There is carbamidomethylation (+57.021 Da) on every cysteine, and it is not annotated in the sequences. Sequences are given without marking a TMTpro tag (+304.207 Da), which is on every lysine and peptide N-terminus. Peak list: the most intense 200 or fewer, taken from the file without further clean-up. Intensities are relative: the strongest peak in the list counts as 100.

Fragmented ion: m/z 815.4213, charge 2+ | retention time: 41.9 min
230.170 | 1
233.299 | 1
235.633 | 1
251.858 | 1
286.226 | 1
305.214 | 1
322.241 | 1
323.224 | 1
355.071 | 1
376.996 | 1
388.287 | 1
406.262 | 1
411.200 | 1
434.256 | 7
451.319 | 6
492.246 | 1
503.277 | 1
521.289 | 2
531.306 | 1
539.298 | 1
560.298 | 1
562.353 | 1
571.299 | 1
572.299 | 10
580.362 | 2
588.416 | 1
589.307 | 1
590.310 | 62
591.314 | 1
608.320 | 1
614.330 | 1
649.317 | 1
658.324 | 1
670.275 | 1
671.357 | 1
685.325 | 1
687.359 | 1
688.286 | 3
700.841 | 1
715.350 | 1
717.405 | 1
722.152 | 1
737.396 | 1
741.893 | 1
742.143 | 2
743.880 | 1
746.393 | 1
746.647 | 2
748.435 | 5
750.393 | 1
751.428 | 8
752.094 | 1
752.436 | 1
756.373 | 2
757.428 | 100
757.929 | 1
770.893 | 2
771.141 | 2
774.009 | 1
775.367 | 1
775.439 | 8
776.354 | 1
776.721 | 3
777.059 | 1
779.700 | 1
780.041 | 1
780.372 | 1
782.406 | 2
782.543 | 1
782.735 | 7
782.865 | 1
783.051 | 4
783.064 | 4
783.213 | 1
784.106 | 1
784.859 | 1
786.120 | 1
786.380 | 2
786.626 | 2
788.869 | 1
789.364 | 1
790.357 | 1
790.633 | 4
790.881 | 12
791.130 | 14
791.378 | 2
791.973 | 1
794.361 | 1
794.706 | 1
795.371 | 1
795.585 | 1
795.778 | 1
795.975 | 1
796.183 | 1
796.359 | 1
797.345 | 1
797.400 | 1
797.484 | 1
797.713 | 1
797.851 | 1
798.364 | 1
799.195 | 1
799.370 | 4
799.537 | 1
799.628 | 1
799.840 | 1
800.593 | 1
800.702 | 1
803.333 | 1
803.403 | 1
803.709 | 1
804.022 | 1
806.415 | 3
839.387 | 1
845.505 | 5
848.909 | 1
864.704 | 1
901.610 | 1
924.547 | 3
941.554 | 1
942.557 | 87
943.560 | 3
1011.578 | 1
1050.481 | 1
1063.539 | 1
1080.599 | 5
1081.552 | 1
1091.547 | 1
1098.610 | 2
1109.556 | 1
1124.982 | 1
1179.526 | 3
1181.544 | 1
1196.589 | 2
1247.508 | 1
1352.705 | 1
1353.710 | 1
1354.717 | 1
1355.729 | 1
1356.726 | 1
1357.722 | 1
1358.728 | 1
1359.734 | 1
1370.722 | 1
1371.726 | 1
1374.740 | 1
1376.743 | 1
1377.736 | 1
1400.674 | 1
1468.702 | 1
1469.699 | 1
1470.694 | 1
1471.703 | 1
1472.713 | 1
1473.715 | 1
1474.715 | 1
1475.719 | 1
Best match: ESS(+79.97)PPPAEK
Probability: 99%
Modifications: phosphorylation on S3 | Molecular formula: C56[13C]14H115N12[15N]4O25P | Mass error: -1.7 ppm | Bonds covered: 6 of 8 | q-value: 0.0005 | From protein: B-cell linker protein (Blnk, Q9QUN3) | Protein positions: 194-202 | Protein's organism: Mus musculus | Precursor neutral mass: 1628.828 Da
Marked peaks:
| m/z | ion |
|---|---|
| 942.56 | y6 |
| 590.31 | b3-H3PO4 |
| 434.26 | b1 |
| 451.32 | y1 |
| 845.51 | y5 |
| 688.29 | b3 |
| 806.42 | parent-H2O²⁺ |
| 943.56 | y6 M+1 |
| 1179.53 | b8 |
| 924.55 | y6-H2O |
| 1196.59 | y8 |
| 1098.61 | y8-H3PO4 |
| 580.36 | y2 |
| 521.29 | b2 |
| 1011.58 | y7-H3PO4 |
| 1050.48 | b7 |
| 687.36 | b4-H3PO4 |
| 1081.55 | b8-H3PO4 |
| 1091.55 | y7-H2O |
| 591.31 | b3-H3PO4 M+1 |
| 305.21 | cleaved tag |
| 670.28 | b3-H2O |
| 1109.56 | y7 |
| 406.26 | a1 |
| 492.25 | int. PPPAE |
| 503.28 | b2-H2O |
| 562.35 | y2-H2O |

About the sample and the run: The sample was sourced from Mus musculus. Recorded for this sample: material: bone marrow-derived macrophages. Digestion of the proteins employed trypsin. The instrument in this experiment was Orbitrap Eclipse; ions were fragmented by CID.